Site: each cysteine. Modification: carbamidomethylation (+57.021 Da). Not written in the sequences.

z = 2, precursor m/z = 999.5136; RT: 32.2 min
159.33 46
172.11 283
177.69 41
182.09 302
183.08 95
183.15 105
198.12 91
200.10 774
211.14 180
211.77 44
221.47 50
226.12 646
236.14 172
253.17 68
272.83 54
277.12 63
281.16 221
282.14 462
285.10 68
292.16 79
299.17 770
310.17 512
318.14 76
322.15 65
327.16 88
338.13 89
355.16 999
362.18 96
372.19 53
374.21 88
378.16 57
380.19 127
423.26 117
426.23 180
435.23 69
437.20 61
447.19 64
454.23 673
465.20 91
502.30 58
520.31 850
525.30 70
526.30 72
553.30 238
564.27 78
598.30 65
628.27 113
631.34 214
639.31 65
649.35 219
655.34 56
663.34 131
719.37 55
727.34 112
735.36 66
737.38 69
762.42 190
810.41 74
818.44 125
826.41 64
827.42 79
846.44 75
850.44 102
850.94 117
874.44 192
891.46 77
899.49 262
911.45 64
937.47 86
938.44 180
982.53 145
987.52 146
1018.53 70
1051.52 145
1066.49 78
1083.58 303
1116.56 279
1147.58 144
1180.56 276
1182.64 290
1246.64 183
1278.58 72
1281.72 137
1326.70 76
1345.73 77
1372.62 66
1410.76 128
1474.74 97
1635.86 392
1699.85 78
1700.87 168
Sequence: QAVPQEVVTM[+15.9949]HIEPLYK (0.99)
Formula: C90H144N22O27S
Calculated mass: 1997.0292 Da
Precursor error: -8.3 ppm
Backbone bonds with an ion: 10 of 16
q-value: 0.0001
Protein's organism: Flavobacterium johnsoniae
Ions assigned:
172.11: a2
182.09: b2-18
183.08: b2-17
200.10: b2
281.16: b3-18
282.14: b3-17
292.16: y2-18
299.17: b3
310.17: y2
355.16: int PQE
362.18: int HIE-18
374.21: int PLY
380.19: int HIE
423.26: y3
454.23: int VPQE
502.30: y4-18
520.31: y4
553.30: int PQEVV
631.34: y5-18
649.35: y5
735.36: b7-17
818.44: y14-64^2+
850.44: y14^2+
850.94: y14^2+ isotope
891.46: y15-17^2+
899.49: y7
982.53: y8-64
1083.58: y9-64
1147.58: y9
1182.64: y10-64
1246.64: y10
1281.72: y11-64
1410.76: y12-64
1474.74: y12
1635.86: y14-64
1699.85: y14

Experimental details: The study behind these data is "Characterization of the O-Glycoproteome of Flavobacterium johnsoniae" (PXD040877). The origin of the sample is Flavobacterium johnsoniae UW101. Conditions of this sample: strain: UW101; material: soluble fraction; extract: SDS-PAGE gel bands, trypsin digest. The proteins underwent trypsin digestion. Mass spectrometer: Orbitrap Fusion Lumos.